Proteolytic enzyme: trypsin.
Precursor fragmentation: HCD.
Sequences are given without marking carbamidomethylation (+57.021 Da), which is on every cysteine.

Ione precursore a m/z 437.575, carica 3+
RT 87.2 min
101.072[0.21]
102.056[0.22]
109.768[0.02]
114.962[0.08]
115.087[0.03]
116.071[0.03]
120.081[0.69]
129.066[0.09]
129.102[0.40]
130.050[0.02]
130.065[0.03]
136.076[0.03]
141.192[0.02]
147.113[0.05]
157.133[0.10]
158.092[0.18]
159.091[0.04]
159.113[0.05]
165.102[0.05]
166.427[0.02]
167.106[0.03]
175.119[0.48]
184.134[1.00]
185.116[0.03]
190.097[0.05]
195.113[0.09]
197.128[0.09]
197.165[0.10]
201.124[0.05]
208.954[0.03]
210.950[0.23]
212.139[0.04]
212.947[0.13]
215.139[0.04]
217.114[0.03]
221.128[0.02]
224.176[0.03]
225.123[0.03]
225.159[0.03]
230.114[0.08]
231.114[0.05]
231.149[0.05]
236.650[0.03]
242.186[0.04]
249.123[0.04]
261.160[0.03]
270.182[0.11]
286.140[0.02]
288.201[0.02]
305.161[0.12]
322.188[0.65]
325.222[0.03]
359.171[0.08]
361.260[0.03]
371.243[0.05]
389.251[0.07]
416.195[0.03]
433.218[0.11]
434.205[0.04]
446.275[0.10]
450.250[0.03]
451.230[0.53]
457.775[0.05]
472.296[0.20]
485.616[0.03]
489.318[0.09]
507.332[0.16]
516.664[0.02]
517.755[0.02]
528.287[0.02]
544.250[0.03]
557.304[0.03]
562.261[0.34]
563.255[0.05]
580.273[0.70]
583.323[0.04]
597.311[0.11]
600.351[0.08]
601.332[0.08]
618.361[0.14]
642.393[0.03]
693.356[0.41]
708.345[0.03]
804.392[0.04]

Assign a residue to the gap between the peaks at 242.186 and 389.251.
gap=147.065; residue=phenylalanine (F); residue mass=147.068

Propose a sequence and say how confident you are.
{"KIFTQLEEFR": "high"}

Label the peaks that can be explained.
101.072	imm(Q)
102.056	imm(E)
120.081	imm(F)
158.092	y1-NH3
175.119	y1
217.114	y3-H2O++
221.128	int. FT-CO
224.176	b2-H2O
225.159	b2-NH3
230.114	int. TQ
231.114	int. FT-H2O
236.650	b4-H2O++
242.186	b2
249.123	int. FT
261.160	int. IF
305.161	y2-NH3
322.188	y2
361.260	a3
371.243	b3-H2O
389.251	b3
433.218	y3-H2O
434.205	y3-NH3
451.230	y3
472.296	b4-H2O
562.261	y4-H2O
580.273	y4
600.351	b5-H2O
601.332	b5-NH3
618.361	b5
693.356	y5
804.392	y6-NH3

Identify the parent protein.
RNA helicase aquarius (AQR, O60306), residues 1003 to 1012.

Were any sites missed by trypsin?
Number missed: 1, directly after K1.

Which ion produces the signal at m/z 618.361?
mz=618.361; ion=b5; description=the first 5 residues (KIFTQ), charge 1+

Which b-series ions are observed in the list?
b2, b3 and b5.